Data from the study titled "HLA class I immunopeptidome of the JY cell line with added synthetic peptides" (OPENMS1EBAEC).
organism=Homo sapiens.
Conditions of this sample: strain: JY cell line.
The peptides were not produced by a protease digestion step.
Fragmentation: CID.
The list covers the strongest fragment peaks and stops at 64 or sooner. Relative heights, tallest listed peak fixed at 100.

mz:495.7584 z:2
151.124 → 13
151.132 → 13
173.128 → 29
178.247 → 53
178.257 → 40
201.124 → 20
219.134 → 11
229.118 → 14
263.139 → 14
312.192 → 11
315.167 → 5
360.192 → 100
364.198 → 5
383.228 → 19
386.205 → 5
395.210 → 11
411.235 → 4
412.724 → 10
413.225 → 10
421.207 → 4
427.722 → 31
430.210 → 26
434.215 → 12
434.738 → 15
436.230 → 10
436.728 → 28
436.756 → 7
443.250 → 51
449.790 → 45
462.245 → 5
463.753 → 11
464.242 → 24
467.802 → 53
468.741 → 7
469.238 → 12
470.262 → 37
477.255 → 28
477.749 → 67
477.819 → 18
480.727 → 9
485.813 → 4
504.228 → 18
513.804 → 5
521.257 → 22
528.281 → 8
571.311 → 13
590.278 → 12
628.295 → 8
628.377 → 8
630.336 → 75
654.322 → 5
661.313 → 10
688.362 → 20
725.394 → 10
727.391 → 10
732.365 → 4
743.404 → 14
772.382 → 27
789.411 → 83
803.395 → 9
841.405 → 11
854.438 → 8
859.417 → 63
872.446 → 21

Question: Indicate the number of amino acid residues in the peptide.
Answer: Peptide length = 10 residues.

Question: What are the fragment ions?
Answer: 219.134 -> y2 +SL | 521.257 -> y5 +TSN | 312.192 -> b3 +TPL | 383.228 -> b4 +A | 470.262 -> b5 +S | 571.311 -> b6 +T | 772.382 -> b8 +SN | 859.417 -> b9 +S | 201.124 -> y2-H2O | 315.167 -> y3-H2O | 504.228 -> y5-NH3 | 590.278 -> y6-H2O | 661.313 -> y7-H2O | 841.405 -> b9-H2O

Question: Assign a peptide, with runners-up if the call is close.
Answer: {"TPLASTSNSL": "99%"}
Probably co-isolated: SLTGRLDEV, 2+, precursor 495.27. Ions: 628.377 -> b6 | 688.362 -> y6 | 743.404 -> b7 | 789.411 -> y7 | 872.446 -> b8